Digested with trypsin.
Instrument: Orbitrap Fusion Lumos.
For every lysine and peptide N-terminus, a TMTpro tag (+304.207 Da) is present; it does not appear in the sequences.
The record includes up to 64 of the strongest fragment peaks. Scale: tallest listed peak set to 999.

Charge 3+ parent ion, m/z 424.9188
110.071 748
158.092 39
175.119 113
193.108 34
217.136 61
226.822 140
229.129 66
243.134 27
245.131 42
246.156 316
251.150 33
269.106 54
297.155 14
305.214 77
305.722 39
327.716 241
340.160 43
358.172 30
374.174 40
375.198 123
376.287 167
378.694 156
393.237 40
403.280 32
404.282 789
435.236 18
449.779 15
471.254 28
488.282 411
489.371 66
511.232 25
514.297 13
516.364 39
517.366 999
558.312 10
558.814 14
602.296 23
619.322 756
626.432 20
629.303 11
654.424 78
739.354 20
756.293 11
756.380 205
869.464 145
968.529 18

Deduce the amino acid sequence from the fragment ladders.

The uncharged mass of the precursor at m/z 424.9188 (3+) is 1271.735 Da.

y series, reading in from the C-terminus, initial value water plus a proton (19.018):
y1 175.119: +156.101 = R
y2 246.156: +71.037 = A
y3 375.198: +129.042 = E
y4 488.282: +113.084 = L/I
y5 619.322: +131.040 = M
y6 756.380: +137.058 = H
y7 869.464: +113.084 = L/I
From the final y ion to the full peptide (MH+): 403.28 = V with the terminal +304.21

For the b series, read from the N-terminus and start from a proton (1.007):
b1 404.282: +403.275 = V with the terminal +304.21
b2 517.366: +113.084 = L/I
b3 654.424: +137.058 = H

Matched to VLHMLEAR, 1271.734 Da calc. Telling L from I takes more than these masses.

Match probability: 99%
Assigned peaks: y1 +R = 175.12, y2 +A = 246.16, y3 +E = 375.20, y4 +L = 488.28, y5 +M = 619.32, y6 +H = 756.38, y6^2 = 378.69, y7 +L = 869.46, y7^2 = 435.24, b1 +V = 404.28, b2 +L = 517.37, b3 +H = 654.42, b3^2 = 327.72, b4^2 +M = 393.24, b5^2 +L = 449.78, b6^2 +E = 514.30, y1-NH3 = 158.09, y2-NH3 = 229.13, y3-NH3 = 358.17, y4-NH3 = 471.25, y5-NH3 = 602.30, y6-NH3 = 739.35, a1 = 376.29, a2 = 489.37, a3 = 626.43, int(ML-CO) = 217.14, int(LE) = 243.13, int(ML) = 245.13, int(LH) = 251.15, int(HM) = 269.11, int(MLE) = 374.17, int(HMLE) = 511.23, imm(H) = 110.07, tag ion = 305.21